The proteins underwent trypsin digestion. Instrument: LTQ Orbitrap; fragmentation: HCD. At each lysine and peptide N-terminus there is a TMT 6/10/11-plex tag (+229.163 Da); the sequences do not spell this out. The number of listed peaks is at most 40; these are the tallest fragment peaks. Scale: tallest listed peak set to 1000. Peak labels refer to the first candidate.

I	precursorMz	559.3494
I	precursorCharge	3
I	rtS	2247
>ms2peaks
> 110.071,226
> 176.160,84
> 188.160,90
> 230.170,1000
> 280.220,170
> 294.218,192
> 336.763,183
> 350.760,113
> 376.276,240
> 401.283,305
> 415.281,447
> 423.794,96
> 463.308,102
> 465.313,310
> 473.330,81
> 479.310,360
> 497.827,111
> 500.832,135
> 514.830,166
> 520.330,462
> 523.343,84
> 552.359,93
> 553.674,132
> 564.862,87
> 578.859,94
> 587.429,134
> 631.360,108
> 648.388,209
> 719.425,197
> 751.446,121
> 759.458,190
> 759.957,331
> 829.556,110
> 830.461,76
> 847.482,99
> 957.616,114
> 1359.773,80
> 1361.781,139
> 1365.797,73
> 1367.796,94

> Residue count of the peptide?
9 amino acid residues.

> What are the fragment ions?
y_1 +K	376.28
y_2 +S	463.31
y_3 +G	520.33
y_4 +Q	648.39
y_5 +A	719.43
y_6 +Q	847.48
b_1 +K	587.43
b_1^2+	294.22
b_2^2+ +L	350.76
b_3 +E	829.56
b_3^2+	415.28
b_4 +Q	957.62
b_4^2+	479.31
b_5^2+ +A	514.83
b_6^2+ +Q	578.86
y_4-NH3	631.36
y_6-NH3	830.46
prec-NH3^3+	553.67
intact tag	230.17

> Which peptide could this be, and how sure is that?
#1 KLEQAQGSK (0.99)

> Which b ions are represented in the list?
b1, b2, b3, b4, b5 and b6.

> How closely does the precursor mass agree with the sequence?
The calculated m/z comes out at 559.3485, for an error of +1.6 ppm.